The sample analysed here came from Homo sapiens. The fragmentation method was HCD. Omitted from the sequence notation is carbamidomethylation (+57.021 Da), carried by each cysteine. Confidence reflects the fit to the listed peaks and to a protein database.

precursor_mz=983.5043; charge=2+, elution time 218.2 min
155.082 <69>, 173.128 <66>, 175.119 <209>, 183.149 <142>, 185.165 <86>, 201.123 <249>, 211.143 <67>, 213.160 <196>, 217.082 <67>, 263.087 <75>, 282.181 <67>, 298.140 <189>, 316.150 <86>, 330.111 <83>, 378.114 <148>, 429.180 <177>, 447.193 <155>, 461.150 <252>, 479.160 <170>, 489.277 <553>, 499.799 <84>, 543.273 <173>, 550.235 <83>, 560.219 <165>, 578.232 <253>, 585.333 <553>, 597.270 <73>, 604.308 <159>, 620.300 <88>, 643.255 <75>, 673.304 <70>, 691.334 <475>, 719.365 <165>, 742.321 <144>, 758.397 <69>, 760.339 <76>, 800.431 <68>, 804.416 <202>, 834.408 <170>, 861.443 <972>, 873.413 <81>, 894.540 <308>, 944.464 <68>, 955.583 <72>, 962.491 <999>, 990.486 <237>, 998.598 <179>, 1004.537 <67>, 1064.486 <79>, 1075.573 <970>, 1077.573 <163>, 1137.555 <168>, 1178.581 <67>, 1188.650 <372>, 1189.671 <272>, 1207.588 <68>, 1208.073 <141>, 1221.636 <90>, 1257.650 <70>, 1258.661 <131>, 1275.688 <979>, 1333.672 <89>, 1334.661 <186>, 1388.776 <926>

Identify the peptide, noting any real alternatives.
MMDTVISLLTGLSDSQVR 99%

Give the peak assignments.
mz,ion
173.13,internal-TV-CO
175.12,y1
185.17,internal-VI-CO
201.12,internal-TV
213.16,internal-VI
217.08,internal-DT
263.09,b2
298.14,internal-DTV-H2O
316.15,internal-DTV
378.11,b3
447.19,internal-MDTV
461.15,b4-H2O
479.16,b4
489.28,y4
550.24,a5
560.22,b5-H2O
578.23,b5
604.31,y5
673.30,b6-H2O
691.33,y6
760.34,b7-H2O
804.42,y7
861.44,y8
873.41,b8-H2O
962.49,y9
1075.57,y10
1188.65,y11
1257.65,b12-H2O
1258.66,y12-NH3
1388.78,y13

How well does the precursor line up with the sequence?
The calculated m/z comes out at 983.5028, for an error of +1.5 ppm.

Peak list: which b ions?
b2, b3, b4 and b5.

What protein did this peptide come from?
Cohesin subunit SA-1 (STAG1, Q8WVM7), residues 199 to 216 (other genes whose proteins hold it: 1).

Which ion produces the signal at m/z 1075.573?
The annotation at m/z 1075.573 is y10, which stands for the last 10 residues (LTGLSDSQVR), charge 1+.